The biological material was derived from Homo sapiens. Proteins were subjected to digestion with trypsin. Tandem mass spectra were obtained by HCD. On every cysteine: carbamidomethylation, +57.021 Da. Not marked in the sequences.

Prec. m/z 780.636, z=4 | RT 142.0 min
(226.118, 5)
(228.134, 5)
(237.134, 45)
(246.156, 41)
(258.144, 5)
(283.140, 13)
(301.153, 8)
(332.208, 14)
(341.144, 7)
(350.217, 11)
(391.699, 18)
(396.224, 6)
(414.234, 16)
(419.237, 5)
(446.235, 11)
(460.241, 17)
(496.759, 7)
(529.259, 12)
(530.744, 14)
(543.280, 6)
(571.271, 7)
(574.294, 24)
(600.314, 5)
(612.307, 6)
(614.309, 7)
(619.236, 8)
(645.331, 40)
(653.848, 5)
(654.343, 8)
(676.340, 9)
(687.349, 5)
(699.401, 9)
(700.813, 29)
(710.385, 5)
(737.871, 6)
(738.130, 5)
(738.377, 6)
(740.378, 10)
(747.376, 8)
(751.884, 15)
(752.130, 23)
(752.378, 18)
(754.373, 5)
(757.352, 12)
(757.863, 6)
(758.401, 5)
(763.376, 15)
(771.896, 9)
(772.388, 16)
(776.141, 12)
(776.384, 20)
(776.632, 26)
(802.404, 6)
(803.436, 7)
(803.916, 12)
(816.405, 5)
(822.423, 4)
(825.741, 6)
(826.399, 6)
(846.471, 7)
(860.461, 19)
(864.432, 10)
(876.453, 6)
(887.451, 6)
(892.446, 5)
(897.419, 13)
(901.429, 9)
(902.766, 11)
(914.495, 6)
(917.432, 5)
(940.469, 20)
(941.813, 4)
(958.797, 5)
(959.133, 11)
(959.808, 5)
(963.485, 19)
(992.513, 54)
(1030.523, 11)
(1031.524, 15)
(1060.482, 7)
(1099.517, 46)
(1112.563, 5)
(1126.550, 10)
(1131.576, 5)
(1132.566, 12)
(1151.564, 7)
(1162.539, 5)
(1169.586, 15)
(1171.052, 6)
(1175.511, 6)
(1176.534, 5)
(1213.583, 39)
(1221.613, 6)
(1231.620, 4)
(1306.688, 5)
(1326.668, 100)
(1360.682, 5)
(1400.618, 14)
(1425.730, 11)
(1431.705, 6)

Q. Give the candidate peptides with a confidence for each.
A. DGKLDKDEIRHWILPQDYDHAQAEAR [99%]

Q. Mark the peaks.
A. y2 at 246.156; b3-H2O at 283.140; b3 at 301.153; PQD internal at 341.144; y7++ at 391.699; b4-H2O at 396.224; b4 at 414.234; y4 at 446.235; b5 at 529.259; y9++ at 530.744; y5 at 574.294; PQDYD internal at 619.236; y6 at 645.331; b11++ at 654.343; b17+++ at 687.349; y12++ at 700.813; b12-H2O++ at 738.377; y18+++ at 740.378; b12++ at 747.376; y25++++ at 751.884; y25++++ M+1 at 752.130; y25++++ M+2 at 752.378; b7-H2O at 754.373; y13++ at 757.352; b7 at 772.388; precursor-H2O++++ at 776.141; precursor-NH3++++ at 776.384; precursor-NH3++++ M+1 at 776.632; b13++ at 803.916; b20+++ at 825.741; b14++ at 860.461; y21+++ at 864.432; y8 at 897.419; b8 at 901.429; y22+++ at 902.766; y23+++ at 940.469; b24+++ at 958.797; b24+++ M+1 at 959.133; b17++ at 1030.523; y9 at 1060.482; b19++ at 1169.586; y10 at 1175.511; y12 at 1400.618